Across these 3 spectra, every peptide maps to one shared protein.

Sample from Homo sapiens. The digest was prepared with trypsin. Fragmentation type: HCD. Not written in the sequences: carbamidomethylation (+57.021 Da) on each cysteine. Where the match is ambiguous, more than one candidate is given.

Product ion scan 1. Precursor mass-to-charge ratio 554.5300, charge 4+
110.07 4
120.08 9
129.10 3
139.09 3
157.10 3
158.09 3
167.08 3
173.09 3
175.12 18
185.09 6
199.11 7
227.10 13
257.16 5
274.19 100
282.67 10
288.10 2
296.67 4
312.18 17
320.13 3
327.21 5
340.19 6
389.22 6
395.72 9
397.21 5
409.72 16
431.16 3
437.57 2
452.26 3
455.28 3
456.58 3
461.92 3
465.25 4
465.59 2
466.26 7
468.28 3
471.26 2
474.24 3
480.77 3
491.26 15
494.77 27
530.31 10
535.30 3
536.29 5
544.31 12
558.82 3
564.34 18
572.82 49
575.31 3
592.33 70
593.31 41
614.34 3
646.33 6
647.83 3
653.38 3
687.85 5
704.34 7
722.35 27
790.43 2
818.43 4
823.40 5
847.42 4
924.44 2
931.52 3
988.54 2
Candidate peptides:
#1 GIRQHPELGVGM[Oxidation]TTEGFDVR - 0.99
Annotated peaks:
H immonium 110.07
F immonium 120.08
internal-GV-CO 129.10
internal-GV 157.10
y1-NH3 158.09
y1 175.12
internal-PE-CO 199.11
internal-PE 227.10
y2-NH3 257.16
y2 274.19
b5 2+ 296.67
internal-GFD 320.13
b3 327.21
internal-PEL 340.19
y3 389.22
internal-PELG 397.21
b7 2+ 409.72
b4 455.28
b8 2+ 466.26
b9 2+ 494.77
b10-H2O 2+ 535.30
y4 536.29
b10 2+ 544.31
a5 564.34
b11 2+ 572.82
b5-NH3 575.31
b5 592.33
y5 593.31
b12 2+ 646.33
b13-H2O 2+ 687.85
y6-H2O 704.34
y6 722.35
a7 790.43
b7 818.43
y7 823.40
y8 924.44
b8 931.52
b9 988.54

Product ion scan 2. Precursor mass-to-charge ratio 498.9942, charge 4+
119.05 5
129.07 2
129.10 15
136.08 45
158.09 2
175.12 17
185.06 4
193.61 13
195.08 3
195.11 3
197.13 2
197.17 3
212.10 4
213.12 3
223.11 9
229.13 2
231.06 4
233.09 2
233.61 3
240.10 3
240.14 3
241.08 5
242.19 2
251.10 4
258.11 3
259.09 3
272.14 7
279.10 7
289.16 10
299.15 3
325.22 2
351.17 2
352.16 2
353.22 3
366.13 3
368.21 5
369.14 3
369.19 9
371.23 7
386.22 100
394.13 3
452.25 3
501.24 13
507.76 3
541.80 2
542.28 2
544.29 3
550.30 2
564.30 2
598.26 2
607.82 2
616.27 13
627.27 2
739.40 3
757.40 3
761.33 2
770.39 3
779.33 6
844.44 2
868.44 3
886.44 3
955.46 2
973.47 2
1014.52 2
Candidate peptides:
#1 KIEKEEEQLSYDDPNR - 0.99
Annotated peaks:
Y immonium 136.08
y1-NH3 158.09
y1 175.12
y3 2+ 193.61
internal-PN 212.10
internal-SY-CO 223.11
internal-DD 231.06
internal-SY-H2O 233.09
internal-EQ-H2O 240.10
internal-EE-H2O 241.08
b2 242.19
internal-SY 251.10
internal-EQ 258.11
internal-EE 259.09
y2-NH3 272.14
internal-YD 279.10
y2 289.16
b3-H2O 353.22
internal-SYD 366.13
y3-H2O 368.21
y3-NH3 369.19
b3 371.23
y3 386.22
internal-YDD 394.13
y4 501.24
b8 2+ 507.76
b9 2+ 564.30
y5-H2O 598.26
b10 2+ 607.82
y5 616.27
b6-H2O 739.40
y6-H2O 761.33
y6 779.33
b7-H2O 868.44
b8 1014.52

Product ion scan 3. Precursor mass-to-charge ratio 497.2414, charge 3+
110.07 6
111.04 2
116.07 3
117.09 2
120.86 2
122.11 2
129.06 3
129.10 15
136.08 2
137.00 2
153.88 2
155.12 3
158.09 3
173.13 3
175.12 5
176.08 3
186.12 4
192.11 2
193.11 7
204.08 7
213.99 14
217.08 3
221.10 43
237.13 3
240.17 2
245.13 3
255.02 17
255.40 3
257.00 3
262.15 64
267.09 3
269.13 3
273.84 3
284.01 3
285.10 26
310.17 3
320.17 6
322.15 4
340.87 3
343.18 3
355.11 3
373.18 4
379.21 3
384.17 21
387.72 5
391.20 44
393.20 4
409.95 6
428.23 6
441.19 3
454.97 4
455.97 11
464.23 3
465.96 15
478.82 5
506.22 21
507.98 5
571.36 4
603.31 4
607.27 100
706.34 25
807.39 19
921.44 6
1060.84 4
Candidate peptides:
#1 M[Oxidation]HVGKNTVTDESR - 0.99
Annotated peaks:
H immonium 110.07
y1-NH3 158.09
y1 175.12
internal-GK 186.12
internal-TD 217.08
b2-CH4SO 221.10
y2-NH3 245.13
y2 262.15
b2-H2O 267.09
b2 285.10
b3-CH4SO 320.17
y3-H2O 373.18
b3 384.17
y3 391.20
b4 441.19
y4 506.22
y11 2+ 603.31
y5 607.27
y6 706.34
y7 807.39
y8 921.44

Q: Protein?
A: Intraflagellar transport protein 70A (IFT70A, Q86WT1).

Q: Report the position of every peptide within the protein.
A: GIRQHPELGVGMTTEGFDVR (218-237), KIEKEEEQLSYDDPNR (523-538), MHVGKNTVTDESR (639-651).

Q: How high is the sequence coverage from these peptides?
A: They cover 7% of the protein, 49 of its 665 residues.